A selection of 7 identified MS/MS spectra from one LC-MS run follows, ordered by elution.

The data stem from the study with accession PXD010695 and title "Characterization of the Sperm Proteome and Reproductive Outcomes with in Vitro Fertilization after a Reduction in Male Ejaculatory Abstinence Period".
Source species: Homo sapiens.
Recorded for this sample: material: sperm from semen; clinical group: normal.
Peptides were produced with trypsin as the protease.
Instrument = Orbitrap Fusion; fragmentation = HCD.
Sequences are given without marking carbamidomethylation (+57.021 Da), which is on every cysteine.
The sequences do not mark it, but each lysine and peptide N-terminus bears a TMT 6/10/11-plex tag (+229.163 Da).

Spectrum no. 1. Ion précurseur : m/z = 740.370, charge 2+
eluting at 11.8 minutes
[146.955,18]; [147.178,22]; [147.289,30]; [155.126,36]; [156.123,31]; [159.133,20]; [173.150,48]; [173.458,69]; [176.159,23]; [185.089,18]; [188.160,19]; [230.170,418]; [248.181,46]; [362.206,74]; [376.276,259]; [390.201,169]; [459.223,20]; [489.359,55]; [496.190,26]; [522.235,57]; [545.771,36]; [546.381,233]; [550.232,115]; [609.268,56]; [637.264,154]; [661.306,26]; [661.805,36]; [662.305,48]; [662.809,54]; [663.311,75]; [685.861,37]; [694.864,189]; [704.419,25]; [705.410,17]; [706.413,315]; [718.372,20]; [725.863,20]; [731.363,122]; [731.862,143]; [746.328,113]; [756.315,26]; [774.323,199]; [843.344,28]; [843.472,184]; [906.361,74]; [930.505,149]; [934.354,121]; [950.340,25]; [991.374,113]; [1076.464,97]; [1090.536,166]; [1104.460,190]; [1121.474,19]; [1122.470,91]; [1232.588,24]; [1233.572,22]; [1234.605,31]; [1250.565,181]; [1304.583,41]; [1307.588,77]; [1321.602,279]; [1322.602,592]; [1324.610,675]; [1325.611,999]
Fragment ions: 376.276 -> y1 +K, 489.359 -> y2 +L, 546.381 -> y3 +G, 706.413 -> y4 +C, 843.472 -> y5 +H, 930.505 -> y6 +S, 1090.536 -> y7 +C, 545.771 -> y7^2+, 390.201 -> b1 +C, 550.232 -> b2 +C, 637.264 -> b3 +S, 774.323 -> b4 +H, 934.354 -> b5 +C, 991.374 -> b6 +G, 496.190 -> b6^2+, 1104.460 -> b7 +L, 756.315 -> b4-H2O, 362.206 -> a1, 522.235 -> a2, 609.268 -> a3, 746.328 -> a4, 906.361 -> a5, 1076.464 -> a7, 731.363 -> precursor-H2O^2+, 230.170 -> tag ion, 731.862 -> precursor-H2O^2+ M+1
Proposed peptide: CCSHCGLK
How sure: 0.99
Runners-up: none close

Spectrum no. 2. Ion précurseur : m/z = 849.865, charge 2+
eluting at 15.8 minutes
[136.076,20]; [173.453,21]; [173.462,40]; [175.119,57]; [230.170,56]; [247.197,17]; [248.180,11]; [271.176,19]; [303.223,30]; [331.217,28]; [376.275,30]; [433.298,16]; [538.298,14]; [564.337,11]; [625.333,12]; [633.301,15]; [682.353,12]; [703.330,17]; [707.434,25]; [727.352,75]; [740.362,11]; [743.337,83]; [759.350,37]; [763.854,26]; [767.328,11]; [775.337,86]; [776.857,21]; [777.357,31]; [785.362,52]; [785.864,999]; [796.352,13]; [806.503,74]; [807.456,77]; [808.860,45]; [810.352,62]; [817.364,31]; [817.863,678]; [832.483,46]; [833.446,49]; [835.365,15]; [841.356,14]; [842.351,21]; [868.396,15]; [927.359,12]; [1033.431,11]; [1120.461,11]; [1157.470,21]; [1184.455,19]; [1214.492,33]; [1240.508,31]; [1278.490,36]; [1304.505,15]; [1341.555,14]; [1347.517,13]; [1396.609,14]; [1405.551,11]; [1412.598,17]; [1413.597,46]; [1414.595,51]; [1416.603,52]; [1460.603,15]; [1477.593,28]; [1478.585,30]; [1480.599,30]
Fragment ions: 175.119 -> y1 +R, 538.298 -> y4 +SYL, 625.333 -> y5 +S, 331.217 -> b1 +T, 767.328 -> b4 +M[+15.9949]CE, 927.359 -> b5 +C, 271.176 -> y2-NH3, 868.396 -> y7-CH4SO, 1157.470 -> y9-CH4SO, 1304.505 -> y10-CH4SO, 703.330 -> b4-CH4SO, 1184.455 -> b8-CH4SO, 1347.517 -> b9-CH4SO, 1460.603 -> b10-CH4SO, 303.223 -> a1, 817.863 -> precursor-CH4SO^2+, 841.356 -> precursor-NH3^2+, 136.076 -> Y immonium, 230.170 -> tag ion
Proposed peptide: TM[+15.9949]CECM[+15.9949]SSYLR
How sure: 0.90
Runners-up: none close

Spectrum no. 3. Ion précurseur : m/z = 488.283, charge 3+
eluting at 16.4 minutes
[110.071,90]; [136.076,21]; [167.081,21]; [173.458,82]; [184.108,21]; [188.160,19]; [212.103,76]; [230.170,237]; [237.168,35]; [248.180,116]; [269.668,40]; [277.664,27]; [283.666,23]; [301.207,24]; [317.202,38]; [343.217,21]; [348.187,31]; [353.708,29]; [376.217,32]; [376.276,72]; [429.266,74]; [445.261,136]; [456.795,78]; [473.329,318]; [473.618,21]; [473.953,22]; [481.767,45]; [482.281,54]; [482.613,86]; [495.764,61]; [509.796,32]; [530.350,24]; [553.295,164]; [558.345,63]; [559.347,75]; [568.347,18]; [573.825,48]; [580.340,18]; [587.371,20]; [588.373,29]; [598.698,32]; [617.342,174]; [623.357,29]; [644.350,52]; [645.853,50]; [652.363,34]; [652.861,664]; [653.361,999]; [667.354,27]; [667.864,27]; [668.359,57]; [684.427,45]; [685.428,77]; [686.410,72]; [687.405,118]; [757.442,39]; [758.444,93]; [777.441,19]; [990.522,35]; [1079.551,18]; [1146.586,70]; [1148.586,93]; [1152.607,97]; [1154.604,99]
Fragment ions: 376.276 -> y1 +K, 473.329 -> y2 +P, 237.168 -> y2^2+, 509.796 -> y7^2+, 445.261 -> b2 +QS, 558.345 -> b3 +L, 990.522 -> b7, 530.350 -> a3, 482.281 -> precursor-H2O^3+, 230.170 -> tag ion, 482.613 -> precursor-H2O^3+ M+1
Proposed peptide: QSLVDM[+15.9949]APK
How sure: 0.90
Runners-up: none close

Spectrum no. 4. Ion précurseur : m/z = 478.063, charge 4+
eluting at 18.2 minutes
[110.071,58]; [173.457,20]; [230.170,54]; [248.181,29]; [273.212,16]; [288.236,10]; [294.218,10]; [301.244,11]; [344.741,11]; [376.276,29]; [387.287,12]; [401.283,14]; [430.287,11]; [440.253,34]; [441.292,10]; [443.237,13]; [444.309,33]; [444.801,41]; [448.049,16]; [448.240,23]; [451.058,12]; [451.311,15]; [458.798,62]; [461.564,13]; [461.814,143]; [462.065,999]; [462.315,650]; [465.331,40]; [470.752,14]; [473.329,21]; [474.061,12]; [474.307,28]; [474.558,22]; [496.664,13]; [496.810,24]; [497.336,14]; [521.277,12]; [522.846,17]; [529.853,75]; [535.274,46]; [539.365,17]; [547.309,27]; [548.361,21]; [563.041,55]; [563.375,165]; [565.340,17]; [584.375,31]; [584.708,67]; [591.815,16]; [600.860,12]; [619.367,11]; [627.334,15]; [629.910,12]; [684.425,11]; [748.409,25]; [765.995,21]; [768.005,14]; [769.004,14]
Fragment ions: 376.276 -> y1 +K, 497.336 -> y4^2+ +M[+15.9949]IK, 294.218 -> b1^2+ +K, 344.741 -> b2^2+ +T, 401.283 -> b3^2+ +L, 458.798 -> b4^2+ +D, 465.331 -> y4-CH4SO^2+, 462.065 -> precursor-CH4SO^4+, 230.170 -> tag ion, 462.315 -> precursor-CH4SO^4+ M+1
Proposed peptide: KTLDM[+15.9949]IKK
How sure: 0.90
Runners-up: none close

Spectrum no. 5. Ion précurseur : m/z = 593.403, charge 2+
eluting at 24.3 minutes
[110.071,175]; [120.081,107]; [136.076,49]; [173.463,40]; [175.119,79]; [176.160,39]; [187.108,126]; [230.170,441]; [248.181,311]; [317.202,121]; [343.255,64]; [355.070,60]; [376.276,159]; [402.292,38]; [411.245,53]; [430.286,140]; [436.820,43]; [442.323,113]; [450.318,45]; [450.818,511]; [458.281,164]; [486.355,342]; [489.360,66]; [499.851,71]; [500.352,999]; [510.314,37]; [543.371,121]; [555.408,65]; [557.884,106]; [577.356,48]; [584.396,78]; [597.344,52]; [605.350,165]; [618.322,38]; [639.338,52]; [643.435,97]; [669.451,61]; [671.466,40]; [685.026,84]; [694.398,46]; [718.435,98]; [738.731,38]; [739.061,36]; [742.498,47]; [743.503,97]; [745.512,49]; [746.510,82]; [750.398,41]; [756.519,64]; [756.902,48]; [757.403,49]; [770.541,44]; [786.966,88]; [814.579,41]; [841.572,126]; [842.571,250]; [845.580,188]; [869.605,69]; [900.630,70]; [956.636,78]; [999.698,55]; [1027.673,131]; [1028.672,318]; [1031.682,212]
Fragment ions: 187.108 -> y2 +PA, 643.435 -> y4 +KV, 756.519 -> y5 +L, 869.605 -> y6 +L, 317.202 -> b1 +S, 430.286 -> b2 +L, 543.371 -> b3 +L, 900.630 -> b4 +K, 450.818 -> b4^2+, 999.698 -> b5 +V, 500.352 -> b5^2+, 402.292 -> a2, 584.396 -> precursor-H2O^2+, 230.170 -> tag ion
Proposed peptide: SLLKVPA
How sure: 0.85
Runners-up: none close

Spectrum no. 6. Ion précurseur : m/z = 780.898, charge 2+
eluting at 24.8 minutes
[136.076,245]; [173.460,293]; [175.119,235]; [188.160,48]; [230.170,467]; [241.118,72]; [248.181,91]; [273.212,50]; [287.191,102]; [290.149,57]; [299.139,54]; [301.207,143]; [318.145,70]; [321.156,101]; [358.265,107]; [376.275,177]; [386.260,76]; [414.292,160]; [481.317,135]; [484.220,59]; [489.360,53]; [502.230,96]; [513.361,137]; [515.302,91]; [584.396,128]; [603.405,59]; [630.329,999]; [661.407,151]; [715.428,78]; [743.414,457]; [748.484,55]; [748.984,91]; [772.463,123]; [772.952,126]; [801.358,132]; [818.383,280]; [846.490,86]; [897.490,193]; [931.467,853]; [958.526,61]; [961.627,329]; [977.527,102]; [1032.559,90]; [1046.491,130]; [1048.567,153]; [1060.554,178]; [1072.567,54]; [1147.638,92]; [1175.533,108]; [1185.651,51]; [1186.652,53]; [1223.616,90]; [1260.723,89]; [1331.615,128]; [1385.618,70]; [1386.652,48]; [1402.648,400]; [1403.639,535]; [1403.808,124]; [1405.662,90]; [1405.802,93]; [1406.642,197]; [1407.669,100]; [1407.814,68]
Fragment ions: 175.119 -> y1 +R, 818.383 -> y6, 931.467 -> y7 +I, 1046.491 -> y8 +D, 1175.533 -> y9 +E, 287.191 -> b1 +G, 386.260 -> b2 +V, 515.302 -> b3 +E, 630.329 -> b4 +D, 743.414 -> b5 +I, 897.490 -> b7 +PG, 1060.554 -> b8 +Y, 1223.616 -> b9 +Y, 321.156 -> y2-NH3, 484.220 -> y3-NH3, 801.358 -> y6-NH3, 358.265 -> a2, 1032.559 -> a8, 318.145 -> internal-PGY, 136.076 -> Y immonium, 230.170 -> tag ion
Proposed peptide: GVEDIPGYYYR
How sure: 0.99
Runners-up: none close

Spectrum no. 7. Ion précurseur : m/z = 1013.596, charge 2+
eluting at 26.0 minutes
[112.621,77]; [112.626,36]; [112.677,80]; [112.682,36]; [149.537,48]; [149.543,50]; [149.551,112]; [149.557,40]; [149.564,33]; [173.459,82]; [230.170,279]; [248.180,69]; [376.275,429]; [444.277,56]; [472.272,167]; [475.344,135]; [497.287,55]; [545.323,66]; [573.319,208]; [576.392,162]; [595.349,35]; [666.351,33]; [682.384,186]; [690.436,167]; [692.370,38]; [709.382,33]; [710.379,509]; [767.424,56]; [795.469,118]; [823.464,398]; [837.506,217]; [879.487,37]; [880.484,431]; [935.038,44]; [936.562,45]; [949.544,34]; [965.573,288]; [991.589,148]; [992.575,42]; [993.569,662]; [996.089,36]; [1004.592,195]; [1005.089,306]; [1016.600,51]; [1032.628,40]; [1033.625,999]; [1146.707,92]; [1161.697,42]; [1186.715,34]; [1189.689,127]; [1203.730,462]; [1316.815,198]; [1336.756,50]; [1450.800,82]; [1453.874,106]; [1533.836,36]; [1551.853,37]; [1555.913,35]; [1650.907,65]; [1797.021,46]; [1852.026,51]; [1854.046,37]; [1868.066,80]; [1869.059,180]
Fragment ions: 376.275 -> y1 +K, 475.344 -> y2 +V, 576.392 -> y3 +T, 690.436 -> y4 +N, 837.506 -> y5 +F, 1033.625 -> y7 +PV, 1146.707 -> y8 +L, 1203.730 -> y9 +G, 1316.815 -> y10 +L, 1453.874 -> y11 +H, 472.272 -> b3 +GGQ, 573.319 -> b4 +T, 710.379 -> b5 +H, 823.464 -> b6 +L, 880.484 -> b7 +G, 993.569 -> b8 +L, 497.287 -> b8^2+, 1189.689 -> b10 +PV, 595.349 -> b10^2+, 1336.756 -> b11 +F, 1450.800 -> b12 +N, 1551.853 -> b13 +T, 1650.907 -> b14 +V, 1016.600 -> y7-NH3, 692.370 -> b5-H2O, 1533.836 -> b13-H2O, 767.424 -> b13-H2O^2+, 444.277 -> a3, 545.323 -> a4, 682.384 -> a5, 795.469 -> a6, 965.573 -> a8, 1161.697 -> a10, 1004.592 -> precursor-H2O^2+, 1005.089 -> precursor-NH3^2+, 230.170 -> tag ion
Proposed peptide: GGQTHLGLPVFNTVK
How sure: 0.99
Runners-up: none close